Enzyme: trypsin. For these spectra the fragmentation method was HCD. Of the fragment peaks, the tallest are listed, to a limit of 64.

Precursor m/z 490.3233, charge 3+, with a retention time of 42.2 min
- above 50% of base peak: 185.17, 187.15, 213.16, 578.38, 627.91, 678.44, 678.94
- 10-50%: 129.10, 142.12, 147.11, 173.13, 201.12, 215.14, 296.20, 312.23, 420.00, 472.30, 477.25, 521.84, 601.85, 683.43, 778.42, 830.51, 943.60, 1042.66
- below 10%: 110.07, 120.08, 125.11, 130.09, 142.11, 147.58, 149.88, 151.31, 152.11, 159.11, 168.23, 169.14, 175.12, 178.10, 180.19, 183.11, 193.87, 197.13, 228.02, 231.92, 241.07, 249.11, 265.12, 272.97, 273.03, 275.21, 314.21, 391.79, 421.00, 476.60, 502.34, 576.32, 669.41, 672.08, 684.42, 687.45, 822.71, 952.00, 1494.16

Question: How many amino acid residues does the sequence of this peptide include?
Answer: 13 residues.

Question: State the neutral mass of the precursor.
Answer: 1467.948 Da, where the mass equals 3 times (m/z − 1.00728).

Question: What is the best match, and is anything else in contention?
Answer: LTVIVLEAKNLKK
Match probability: 99%

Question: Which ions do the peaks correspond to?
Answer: y11++ = 627.91; y12++ M+1 = 678.94; a2 = 187.15; y12++ = 678.44; y10++ = 578.38; VI-CO internal = 185.17; VI internal = 213.16; y9 = 1042.66; y8 = 943.60; b2 = 215.14; y7 = 830.51; y9++ = 521.84; y1-H2O = 129.10; y8++ = 472.30; y1 = 147.11; b3-H2O = 296.20; TV internal = 201.12; TV-CO internal = 173.13; VIV internal = 312.23; b2-H2O = 197.13; y4 = 502.34; b3 = 314.21; y2 = 275.21; y1-NH3 = 130.09; TV-H2O internal = 183.11

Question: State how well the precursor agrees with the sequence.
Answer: The error is +6.3 ppm, given a calculated m/z of 490.3202.